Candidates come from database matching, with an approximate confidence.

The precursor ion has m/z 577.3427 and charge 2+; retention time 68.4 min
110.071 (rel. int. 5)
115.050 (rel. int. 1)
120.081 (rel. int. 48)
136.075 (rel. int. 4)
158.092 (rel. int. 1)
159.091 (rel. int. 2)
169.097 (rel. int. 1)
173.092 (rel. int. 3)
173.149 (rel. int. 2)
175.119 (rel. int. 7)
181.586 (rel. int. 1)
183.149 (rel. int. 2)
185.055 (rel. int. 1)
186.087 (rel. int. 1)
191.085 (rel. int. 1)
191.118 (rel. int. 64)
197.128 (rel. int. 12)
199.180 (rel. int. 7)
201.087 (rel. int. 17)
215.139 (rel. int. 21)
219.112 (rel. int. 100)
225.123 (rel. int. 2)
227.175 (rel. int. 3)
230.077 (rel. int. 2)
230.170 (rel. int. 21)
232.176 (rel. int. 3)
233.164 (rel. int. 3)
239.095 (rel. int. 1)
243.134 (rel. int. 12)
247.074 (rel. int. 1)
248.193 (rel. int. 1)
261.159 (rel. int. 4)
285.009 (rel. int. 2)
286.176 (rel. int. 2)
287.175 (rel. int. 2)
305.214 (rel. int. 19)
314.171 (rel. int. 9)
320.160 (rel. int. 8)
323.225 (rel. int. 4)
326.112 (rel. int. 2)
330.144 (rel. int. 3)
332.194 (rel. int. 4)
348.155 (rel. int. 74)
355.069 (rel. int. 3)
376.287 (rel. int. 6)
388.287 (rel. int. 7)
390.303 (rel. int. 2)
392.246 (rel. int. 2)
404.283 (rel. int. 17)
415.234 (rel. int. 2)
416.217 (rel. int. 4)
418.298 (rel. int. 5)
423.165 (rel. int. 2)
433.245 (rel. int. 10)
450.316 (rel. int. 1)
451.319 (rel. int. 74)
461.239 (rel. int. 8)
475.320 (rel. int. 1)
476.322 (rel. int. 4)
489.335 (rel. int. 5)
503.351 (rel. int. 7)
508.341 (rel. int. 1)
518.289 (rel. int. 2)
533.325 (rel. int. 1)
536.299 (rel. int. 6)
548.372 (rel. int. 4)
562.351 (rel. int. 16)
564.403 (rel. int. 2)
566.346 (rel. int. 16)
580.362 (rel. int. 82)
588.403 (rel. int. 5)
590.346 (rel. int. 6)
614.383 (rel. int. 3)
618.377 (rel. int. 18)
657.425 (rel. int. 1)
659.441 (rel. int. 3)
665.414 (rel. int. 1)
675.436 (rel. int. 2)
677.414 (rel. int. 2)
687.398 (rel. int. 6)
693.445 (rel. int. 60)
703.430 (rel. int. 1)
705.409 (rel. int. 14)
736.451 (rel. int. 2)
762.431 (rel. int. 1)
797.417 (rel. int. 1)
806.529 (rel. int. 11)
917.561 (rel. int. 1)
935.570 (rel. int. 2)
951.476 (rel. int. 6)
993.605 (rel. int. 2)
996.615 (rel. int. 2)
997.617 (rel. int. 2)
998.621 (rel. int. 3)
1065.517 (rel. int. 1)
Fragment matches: y1 +K[+304.2071] at 451.32, y2 +E at 580.36, y3 +I at 693.45, y4 +I at 806.53, y5 +E at 935.57, b2 +FA at 219.11, b3 +E at 348.16, b4 +I at 461.24, y2-H2O at 562.35, y3-H2O at 675.44, y5-H2O at 917.56, b3-H2O at 330.14, a2 at 191.12, a3 at 320.16, a4 at 433.25, internal AE-CO at 173.09, internal II-CO at 199.18, internal AE at 201.09, internal EI-CO at 215.14, internal EI-H2O at 225.12, internal II at 227.18, internal EI at 243.13, internal AEI at 314.17, imm. F at 120.08, tag ion at 305.21
Putative peptide: FAEIIEK[+304.2071] 95%
Modifications: a TMTpro tag on K7
Precursor mass error: -0.6 ppm
Share of listed intensity explained: 71%
Cleavages seen: 5 of 6
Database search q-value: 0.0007
Protein's organism: Mus musculus
Neutral mass: 1152.671 Da

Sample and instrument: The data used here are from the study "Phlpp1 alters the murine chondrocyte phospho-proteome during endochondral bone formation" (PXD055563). Species: Mus musculus. Sample details: material: chondrocytes; extract: total protein (unenriched); fraction: 10. Protease for the digest: trypsin. Analysis was carried out on Orbitrap Fusion Lumos.